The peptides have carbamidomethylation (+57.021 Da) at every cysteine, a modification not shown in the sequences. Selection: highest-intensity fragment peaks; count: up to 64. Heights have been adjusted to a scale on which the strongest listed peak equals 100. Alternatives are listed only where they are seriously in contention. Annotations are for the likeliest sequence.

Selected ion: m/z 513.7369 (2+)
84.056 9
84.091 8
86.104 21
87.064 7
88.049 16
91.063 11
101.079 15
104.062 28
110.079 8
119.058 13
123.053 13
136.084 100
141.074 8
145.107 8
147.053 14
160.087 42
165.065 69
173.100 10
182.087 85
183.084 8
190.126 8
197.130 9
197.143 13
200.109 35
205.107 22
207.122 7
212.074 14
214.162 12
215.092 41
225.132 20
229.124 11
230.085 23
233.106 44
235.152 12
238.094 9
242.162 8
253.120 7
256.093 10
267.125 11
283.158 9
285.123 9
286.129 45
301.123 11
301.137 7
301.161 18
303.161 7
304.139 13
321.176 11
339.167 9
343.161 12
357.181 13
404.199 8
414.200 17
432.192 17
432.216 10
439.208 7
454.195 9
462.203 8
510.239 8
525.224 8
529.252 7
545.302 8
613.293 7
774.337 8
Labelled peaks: no ion series assigned
Putative IDs: not identified
Observed mass: 1025.459 Da

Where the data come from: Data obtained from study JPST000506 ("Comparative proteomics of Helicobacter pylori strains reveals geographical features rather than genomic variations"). The proteins underwent trypsin digestion.